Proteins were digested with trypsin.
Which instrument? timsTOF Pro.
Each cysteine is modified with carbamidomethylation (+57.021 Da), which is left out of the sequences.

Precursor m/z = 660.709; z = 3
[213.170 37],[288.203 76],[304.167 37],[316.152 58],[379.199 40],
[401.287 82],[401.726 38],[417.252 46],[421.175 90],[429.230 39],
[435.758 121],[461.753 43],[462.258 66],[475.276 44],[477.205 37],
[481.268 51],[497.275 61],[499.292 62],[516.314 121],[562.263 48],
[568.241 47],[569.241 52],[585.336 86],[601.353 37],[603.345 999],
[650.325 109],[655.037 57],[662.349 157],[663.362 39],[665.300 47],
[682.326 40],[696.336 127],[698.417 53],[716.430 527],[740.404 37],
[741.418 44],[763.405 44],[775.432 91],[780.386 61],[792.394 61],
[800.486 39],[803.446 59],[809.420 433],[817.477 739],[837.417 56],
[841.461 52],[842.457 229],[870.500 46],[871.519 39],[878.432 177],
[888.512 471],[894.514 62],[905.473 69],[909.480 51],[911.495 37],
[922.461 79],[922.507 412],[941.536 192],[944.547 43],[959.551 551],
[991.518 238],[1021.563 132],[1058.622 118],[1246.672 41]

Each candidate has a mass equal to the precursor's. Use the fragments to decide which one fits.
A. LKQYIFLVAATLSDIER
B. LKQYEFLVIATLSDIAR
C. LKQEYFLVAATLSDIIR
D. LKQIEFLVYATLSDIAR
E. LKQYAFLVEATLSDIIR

C = LKQEYFLVAATLSDIIR.

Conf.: very strong, 99%
Matched peaks:
| m/z | ion |
|---|---|
| 288.203 | y2 |
| 316.152 | LSD internal |
| 401.287 | y3 |
| 421.175 | QEY internal |
| 429.230 | LSDI internal |
| 435.758 | y8-H2O^2 |
| 461.753 | b7^2 |
| 499.292 | b4 |
| 516.314 | y4 |
| 568.241 | QEYF internal |
| 585.336 | y5-H2O |
| 603.345 | y5 |
| 655.037 | parent-NH3^3 |
| 662.349 | b5 |
| 698.417 | y6-H2O |
| 716.430 | y6 |
| 741.418 | y13^2 |
| 792.394 | b6-NH3 |
| 809.420 | b6 |
| 817.477 | y7 |
| 870.500 | y8-H2O |
| 888.512 | y8 |
| 905.473 | b7-NH3 |
| 922.507 | b7 |
| 941.536 | y9-H2O |
| 959.551 | y9 |
| 1021.563 | b8 |
| 1058.622 | y10 |
| 1246.672 | b11-H2O |